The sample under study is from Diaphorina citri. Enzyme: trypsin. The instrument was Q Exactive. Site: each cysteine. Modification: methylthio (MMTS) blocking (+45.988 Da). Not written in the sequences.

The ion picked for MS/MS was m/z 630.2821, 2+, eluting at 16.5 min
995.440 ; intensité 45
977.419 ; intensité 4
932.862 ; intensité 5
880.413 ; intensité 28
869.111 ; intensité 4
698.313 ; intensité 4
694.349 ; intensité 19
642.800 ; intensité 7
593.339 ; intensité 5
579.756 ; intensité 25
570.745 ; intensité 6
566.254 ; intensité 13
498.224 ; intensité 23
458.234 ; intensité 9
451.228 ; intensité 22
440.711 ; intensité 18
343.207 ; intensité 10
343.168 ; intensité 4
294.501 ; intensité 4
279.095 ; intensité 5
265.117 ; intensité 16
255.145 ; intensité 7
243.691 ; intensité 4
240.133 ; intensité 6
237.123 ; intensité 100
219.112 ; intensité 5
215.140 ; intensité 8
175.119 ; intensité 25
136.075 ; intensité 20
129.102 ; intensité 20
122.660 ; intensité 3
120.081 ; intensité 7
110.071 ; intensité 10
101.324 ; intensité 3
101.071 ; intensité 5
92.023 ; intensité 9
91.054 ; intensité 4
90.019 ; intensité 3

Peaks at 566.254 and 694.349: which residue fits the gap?
The residue mass of lysine (K) is 128.095, which matches the gap of 128.095.

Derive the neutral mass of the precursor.
By the relation M = (m/z − 1.00728) × 2, M is 1258.550 Da.

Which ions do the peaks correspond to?
175.119  y1 +R
451.228  y3 +FE
566.254  y4 +D
694.349  y5 +K
880.413  y7 +GE
440.711  y7++
995.440  y8 +D
498.224  y8++
579.756  y9++ +Y
265.117  b2 +TY
570.745  y9-H2O++
237.123  a2
279.095  internal YD
120.081  Imm-F
136.075  Imm-Y

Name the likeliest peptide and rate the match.
  TYDGEKDFER | confident

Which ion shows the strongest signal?
It is a2 at m/z 237.123: the first 2 residues (TY), charge 1+, minus CO.